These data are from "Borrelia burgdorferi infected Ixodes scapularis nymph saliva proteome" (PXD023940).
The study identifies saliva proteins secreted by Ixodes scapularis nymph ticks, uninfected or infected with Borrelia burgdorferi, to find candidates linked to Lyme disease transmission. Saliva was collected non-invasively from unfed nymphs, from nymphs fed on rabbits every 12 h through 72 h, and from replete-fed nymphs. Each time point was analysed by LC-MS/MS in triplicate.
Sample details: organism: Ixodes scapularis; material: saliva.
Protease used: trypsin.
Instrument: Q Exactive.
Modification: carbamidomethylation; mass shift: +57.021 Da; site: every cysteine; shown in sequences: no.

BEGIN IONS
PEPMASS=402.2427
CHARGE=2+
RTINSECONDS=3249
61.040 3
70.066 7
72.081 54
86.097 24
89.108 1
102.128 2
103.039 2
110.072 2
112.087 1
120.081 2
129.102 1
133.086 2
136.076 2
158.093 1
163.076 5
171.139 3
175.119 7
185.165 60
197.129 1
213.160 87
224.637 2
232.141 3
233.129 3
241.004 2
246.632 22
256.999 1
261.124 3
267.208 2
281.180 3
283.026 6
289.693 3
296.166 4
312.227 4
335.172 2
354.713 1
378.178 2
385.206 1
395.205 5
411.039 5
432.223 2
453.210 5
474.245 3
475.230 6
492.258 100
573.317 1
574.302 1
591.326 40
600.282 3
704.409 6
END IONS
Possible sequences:
#1 VLVPYGR, 0.99
Formula: C38H62N10O9; Calculated monoisotopic mass: 802.4701 Da; Matched intensity: 88%; Backbone bonds with an ion: 6 of 6; Precursor neutral mass: 802.471 Da
Peak assignments: [(70.066, "P immonium"), (72.081, "V immonium"), (86.097, "L/I immonium"), (112.087, "R-NH3 immonium"), (136.076, "Y immonium"), (158.093, "y1-NH3+"), (175.119, "y1+"), (185.165, "a2+"), (197.129, "int. VP"), (213.160, "b2+"), (232.141, "y2+"), (233.129, "int. PY-CO"), (246.632, "y4++"), (261.124, "int. PY"), (296.166, "y5++"), (312.227, "b3+"), (378.178, "y3-NH3+"), (395.205, "y3+"), (474.245, "y4-H2O+"), (475.230, "y4-NH3+"), (492.258, "y4+"), (574.302, "y5-NH3+"), (591.326, "y5+"), (704.409, "y6+")]